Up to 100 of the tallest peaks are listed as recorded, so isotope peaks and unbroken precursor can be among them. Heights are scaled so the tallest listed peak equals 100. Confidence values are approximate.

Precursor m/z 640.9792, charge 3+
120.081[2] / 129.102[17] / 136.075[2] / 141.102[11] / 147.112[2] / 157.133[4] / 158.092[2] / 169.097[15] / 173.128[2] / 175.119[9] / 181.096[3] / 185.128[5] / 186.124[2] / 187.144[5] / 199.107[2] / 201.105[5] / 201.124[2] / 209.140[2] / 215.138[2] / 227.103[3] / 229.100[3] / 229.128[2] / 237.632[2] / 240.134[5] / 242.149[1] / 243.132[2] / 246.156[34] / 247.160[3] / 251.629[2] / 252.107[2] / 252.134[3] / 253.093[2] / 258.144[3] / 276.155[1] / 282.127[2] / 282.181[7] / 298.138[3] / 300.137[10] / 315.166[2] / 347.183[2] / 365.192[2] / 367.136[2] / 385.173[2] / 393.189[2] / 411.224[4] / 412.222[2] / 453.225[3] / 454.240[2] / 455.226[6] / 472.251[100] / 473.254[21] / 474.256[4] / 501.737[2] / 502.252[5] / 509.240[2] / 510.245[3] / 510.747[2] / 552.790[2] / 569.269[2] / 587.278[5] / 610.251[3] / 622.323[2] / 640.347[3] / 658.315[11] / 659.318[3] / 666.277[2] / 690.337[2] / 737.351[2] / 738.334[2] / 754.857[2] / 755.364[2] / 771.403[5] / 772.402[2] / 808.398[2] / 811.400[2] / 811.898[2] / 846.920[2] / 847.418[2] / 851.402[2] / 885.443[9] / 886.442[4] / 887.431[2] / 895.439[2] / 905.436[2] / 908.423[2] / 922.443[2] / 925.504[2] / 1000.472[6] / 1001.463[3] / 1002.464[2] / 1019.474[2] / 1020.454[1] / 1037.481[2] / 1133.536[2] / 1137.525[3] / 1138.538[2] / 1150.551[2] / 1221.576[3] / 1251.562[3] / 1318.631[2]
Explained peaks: 175.12 = y1, 246.16 = y2, 472.25 = y4, 587.28 = y5, 658.32 = y6, 771.40 = y7, 885.44 = y8, 1000.47 = y9, 1137.53 = y10, 569.27 = y10(2+), 1251.56 = y11, 690.34 = y12(2+), 754.86 = y13(2+), 811.40 = y14(2+), 846.92 = y15(2+), 895.44 = y16(2+), 229.10 = b2, 300.14 = b3, 158.09 = y1-NH3, 229.13 = y2-NH3, 454.24 = y4-H2O, 455.23 = y4-NH3, 282.13 = b3-H2O, 201.11 = a2, 141.10 = int(PA-CO), 157.13 = int(AL-CO), 169.10 = int(PA), 185.13 = int(AL), 199.11 = int(PE-CO), 215.14 = int(LE-CO), 227.10 = int(PE), 240.13 = int(EK-H2O), 243.13 = int(LE), 252.11 = int(NH), 253.09 = int(HD), 258.14 = int(EK), 282.18 = int(PAL), 298.14 = int(PEA), 367.14 = int(NHD), 411.22 = int(PALE), 247.16 = y2+i, 473.25 = y4+i, 474.26 = y4+2i, 659.32 = y6+i, 755.36 = y13(2+)+i, 772.40 = y7+i, 811.90 = y14(2+)+i, 847.42 = y15(2+)+i, 886.44 = y8+i, 1138.54 = y10+i
Shortlist:
* MPALEKNHDNLADPEAR, very high, 99%
PTMs: none
Theoretical neutral mass: 1919.9160 Da
Precursor error: -0.1 ppm
Matched intensity: 74%
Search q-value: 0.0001
Cleavage: one end was not made by the enzyme
Order not shown by the fragments: P14-E15

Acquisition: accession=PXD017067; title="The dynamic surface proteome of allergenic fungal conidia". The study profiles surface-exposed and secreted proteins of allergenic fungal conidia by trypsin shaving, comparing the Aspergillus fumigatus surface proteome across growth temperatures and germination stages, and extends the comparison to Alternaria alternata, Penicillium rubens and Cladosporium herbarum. Sample conditions: organism: Alternaria alternata; material: resting conidia. The digestion used trypsin. MS used: Q Exactive.